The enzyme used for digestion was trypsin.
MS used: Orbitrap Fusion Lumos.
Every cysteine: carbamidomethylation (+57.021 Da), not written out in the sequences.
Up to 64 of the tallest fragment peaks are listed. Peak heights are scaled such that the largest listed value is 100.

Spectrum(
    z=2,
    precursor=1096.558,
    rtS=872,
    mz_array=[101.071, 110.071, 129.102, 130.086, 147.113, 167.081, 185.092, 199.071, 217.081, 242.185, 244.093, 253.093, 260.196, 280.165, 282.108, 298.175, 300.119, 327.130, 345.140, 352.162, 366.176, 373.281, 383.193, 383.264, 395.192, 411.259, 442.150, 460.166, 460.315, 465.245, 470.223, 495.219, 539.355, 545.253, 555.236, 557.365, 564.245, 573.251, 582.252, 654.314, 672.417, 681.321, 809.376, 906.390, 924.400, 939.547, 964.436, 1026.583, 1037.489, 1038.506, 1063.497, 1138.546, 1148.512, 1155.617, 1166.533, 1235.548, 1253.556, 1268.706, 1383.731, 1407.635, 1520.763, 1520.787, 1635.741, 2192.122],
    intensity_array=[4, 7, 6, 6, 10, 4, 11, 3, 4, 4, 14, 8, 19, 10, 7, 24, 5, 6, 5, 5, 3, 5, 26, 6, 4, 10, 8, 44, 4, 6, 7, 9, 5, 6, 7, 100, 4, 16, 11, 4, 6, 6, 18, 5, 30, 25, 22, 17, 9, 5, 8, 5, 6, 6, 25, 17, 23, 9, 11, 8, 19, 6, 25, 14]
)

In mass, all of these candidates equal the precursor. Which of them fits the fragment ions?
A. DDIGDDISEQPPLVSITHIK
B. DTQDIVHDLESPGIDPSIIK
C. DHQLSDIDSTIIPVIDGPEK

The answer is B, DTQDIVHDLESPGIDPSIIK. The counts of b and y ions that match are 2 for A, 22 for B and 7 for C.

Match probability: 99%
Peak assignments: 101.071 = immonium Q, 110.071 = immonium H, 129.102 = y(1)-H2O, 130.086 = y(1)-NH3, 147.113 = y(1), 167.081 = internal-SP-H2O, 185.092 = internal-SP, 199.071 = b(2)-H2O, 217.081 = b(2), 242.185 = y(2)-H2O, 244.093 = internal-QD, 253.093 = internal-HD, 260.196 = y(2), 280.165 = internal-PSI-H2O, 282.108 = internal-DPS-H2O, 298.175 = internal-PSI, 300.119 = internal-DPS, 327.130 = b(3)-H2O, 345.140 = b(3), 352.162 = internal-VHD, 366.176 = internal-HDL, 373.281 = y(3), 383.193 = internal-PGID, 411.259 = internal-PSII, 460.166 = b(4), 460.315 = y(4), 465.245 = internal-DIVH, 495.219 = internal-HDLE, 539.355 = y(5)-H2O, 545.253 = a(5), 555.236 = b(5)-H2O, 557.365 = y(5), 573.251 = b(5), 654.314 = b(6)-H2O, 809.376 = b(7), 906.390 = b(8)-H2O, 924.400 = b(8), 939.547 = y(9), 1026.583 = y(10), 1037.489 = b(9), 1148.512 = b(10)-H2O, 1155.617 = y(11), 1166.533 = b(10), 1235.548 = b(11)-H2O, 1253.556 = b(11), 1268.706 = y(12), 1383.731 = y(13), 1407.635 = b(13), 1520.787 = y(14), 1635.741 = b(15)